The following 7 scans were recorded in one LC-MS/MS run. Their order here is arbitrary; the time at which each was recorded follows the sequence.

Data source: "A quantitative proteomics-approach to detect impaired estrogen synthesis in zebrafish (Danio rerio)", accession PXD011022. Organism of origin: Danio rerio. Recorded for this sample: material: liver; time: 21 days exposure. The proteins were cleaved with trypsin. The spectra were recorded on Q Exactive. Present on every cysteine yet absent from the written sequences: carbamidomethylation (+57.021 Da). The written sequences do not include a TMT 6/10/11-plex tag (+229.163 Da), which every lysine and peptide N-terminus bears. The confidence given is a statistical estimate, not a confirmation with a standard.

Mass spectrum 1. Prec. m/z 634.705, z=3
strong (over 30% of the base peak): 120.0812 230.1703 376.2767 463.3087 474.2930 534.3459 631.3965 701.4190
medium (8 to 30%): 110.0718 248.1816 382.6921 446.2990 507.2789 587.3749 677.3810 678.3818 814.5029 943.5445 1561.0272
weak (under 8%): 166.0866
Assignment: PFINIETNLPASK - confident, 99%
Annotation: 120.0812 [imm F], 230.1703 [whole tag], 376.2767 [y1], 446.2990 [a2], 463.3087 [y2], 474.2930 [b2], 534.3459 [y3], 587.3749 [b3], 631.3965 [y4], 701.4190 [b4], 814.5029 [b5], 943.5445 [b6]
RT (min): 70.3

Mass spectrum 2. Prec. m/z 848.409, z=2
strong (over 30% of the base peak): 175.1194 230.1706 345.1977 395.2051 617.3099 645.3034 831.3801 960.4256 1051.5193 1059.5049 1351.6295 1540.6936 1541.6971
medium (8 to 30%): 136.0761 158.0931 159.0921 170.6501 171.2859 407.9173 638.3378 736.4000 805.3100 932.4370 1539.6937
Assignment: DNGEWEVIEGYR - confident, 99%
Annotation: 136.0761 [imm Y], 158.0931 [y1-NH3], 159.0921 [imm W], 175.1194 [y1], 230.1706 [whole tag], 345.1977 [b1], 395.2051 [y3], 617.3099 [a4], 645.3034 [b4], 736.4000 [y6], 831.3801 [b5], 932.4370 [a6], 960.4256 [b6], 1051.5193 [y8], 1059.5049 [b7], 1351.6295 [y11]
RT (min): 50.9

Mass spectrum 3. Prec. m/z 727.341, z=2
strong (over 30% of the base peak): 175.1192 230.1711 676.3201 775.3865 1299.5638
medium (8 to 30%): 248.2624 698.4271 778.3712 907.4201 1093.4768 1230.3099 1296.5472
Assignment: MGEEVCACIR - confident, 99%
Annotation: 175.1192 [y1], 230.1711 [whole tag], 676.3201 [b4], 775.3865 [b5], 778.3712 [y6], 907.4201 [y7], 1093.4768 [y9]
RT (min): 23.7

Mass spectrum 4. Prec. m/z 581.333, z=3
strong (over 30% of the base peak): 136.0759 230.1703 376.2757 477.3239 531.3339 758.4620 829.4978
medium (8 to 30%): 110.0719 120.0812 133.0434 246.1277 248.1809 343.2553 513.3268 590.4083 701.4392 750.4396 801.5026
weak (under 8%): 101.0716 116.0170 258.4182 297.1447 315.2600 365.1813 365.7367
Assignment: ISTLGGAYCITK - confident, 99%
Annotation: 133.0434 [imm C(cam)], 136.0759 [imm Y], 230.1703 [whole tag], 315.2600 [a1], 343.2553 [b1], 376.2757 [y1], 477.3239 [y2], 513.3268 [b3-H2O], 531.3339 [b3], 590.4083 [y3], 701.4392 [b5], 750.4396 [y4], 758.4620 [b6], 801.5026 [a7], 829.4978 [b7]
RT (min): 49.2

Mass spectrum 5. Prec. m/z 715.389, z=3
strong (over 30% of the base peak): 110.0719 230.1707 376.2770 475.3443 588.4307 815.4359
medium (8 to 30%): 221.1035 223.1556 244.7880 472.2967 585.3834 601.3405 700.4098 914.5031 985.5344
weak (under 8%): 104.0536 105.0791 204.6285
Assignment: LELDDVASSMEHIVK - confident, 99%
Annotation: 104.0536 [imm M], 110.0719 [imm H], 230.1707 [whole tag], 376.2770 [y1], 472.2967 [b2], 475.3443 [y2], 585.3834 [b3], 588.4307 [y3], 700.4098 [b4], 815.4359 [b5], 914.5031 [b6], 985.5344 [b7]
RT (min): 92.6

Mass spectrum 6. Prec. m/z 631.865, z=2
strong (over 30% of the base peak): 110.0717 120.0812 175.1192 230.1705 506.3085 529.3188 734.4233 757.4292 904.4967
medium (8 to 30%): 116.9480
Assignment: ALDIDFAIR - confident, 99%
Annotation: 120.0812 [imm F], 175.1192 [y1], 230.1705 [whole tag], 506.3085 [y4], 529.3188 [b3], 734.4233 [y6], 757.4292 [b5], 904.4967 [b6]
RT (min): 75.0

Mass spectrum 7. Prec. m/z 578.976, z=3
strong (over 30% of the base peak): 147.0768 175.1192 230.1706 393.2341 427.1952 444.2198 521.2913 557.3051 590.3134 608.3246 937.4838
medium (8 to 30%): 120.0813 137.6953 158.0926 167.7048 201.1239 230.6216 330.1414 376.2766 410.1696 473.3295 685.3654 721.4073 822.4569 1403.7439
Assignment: YQSLTDIQIPGDR - confident, 99%
Annotation: 158.0926 [y1-NH3], 175.1192 [y1], 201.1239 [int(SL)], 230.1706 [whole tag], 330.1414 [y3-NH3], 393.2341 [b1], 427.1952 [y4-NH3], 444.2198 [y4], 521.2913 [b2], 557.3051 [y5], 590.3134 [b3-H2O], 608.3246 [b3], 685.3654 [y6], 721.4073 [b4], 822.4569 [b5], 937.4838 [b6]
RT (min): 52.7